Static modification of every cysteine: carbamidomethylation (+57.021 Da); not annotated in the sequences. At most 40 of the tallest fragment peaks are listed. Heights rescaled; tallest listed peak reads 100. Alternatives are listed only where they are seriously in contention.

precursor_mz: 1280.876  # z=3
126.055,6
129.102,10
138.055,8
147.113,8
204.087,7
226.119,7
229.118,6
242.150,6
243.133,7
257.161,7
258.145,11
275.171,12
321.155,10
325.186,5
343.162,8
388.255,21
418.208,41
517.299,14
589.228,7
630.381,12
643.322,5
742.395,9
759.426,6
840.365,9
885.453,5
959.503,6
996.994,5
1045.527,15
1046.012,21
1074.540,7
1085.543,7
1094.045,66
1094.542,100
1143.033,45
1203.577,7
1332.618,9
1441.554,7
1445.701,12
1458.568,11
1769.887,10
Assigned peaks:
| m/z | ion |
|---|---|
| 147.113 | y1 +K |
| 275.171 | y2 +Q |
| 388.255 | y3 +L |
| 517.299 | y4 +E |
| 630.381 | y5 +L |
| 759.426 | y6 +E |
| 959.503 | y8 +EA |
| 1074.540 | y9 +D |
| 1203.577 | y10 +E |
| 1332.618 | y11 +E |
| 1445.701 | y12 +L |
| 1769.887 | y15 +PQV |
| 885.453 | y15^2 |
| 1143.033 | y20^2 |
| 229.118 | b2 +VE |
| 343.162 | b3 +N |
| 589.228 | b5 +MD |
| 129.102 | y1-18 |
| 257.161 | y2-18 |
| 258.145 | y2-17 |
| 742.395 | y6-17 |
| 996.994 | y18-98^2 |
| 1045.527 | y19-98^2 |
| 1094.045 | y20-98^2 |
| 1458.568 | b14-98 |
| 226.119 | int(PQ) |
| 242.150 | int(LQ) |
| 243.133 | int(LE) |
| 325.186 | int(PQV) |
| 1094.542 | y20-98^2 iso1 |
Proposed peptides:
* VENMDIS(ph)DEEEGGAPPPGS(ph)PQVLEEDEAELELQK (prob. 0.99)
Mods: phosphorylation on S7 and phosphorylation on S19 | Explained intensity: 79% | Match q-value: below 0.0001 | Protein: U4/U6.U5 tri-snRNP-associated protein 1 (SART1, O43290) | Organism: Homo sapiens | Order taken from the database: V1-E2, M4-D5, I6-A14, P15-S19, P20-V22, E27-A28

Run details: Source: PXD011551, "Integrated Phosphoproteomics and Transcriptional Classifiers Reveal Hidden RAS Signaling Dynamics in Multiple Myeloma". Taxon: Homo sapiens. Experimental condition: health: multiple myeloma; strain: MM.1S; extract: phosphopeptide enrichment (Fe3+-IMAC). Enzymatic digestion was performed using trypsin. Note that the data were acquired on Q Exactive Plus with HCD fragmentation.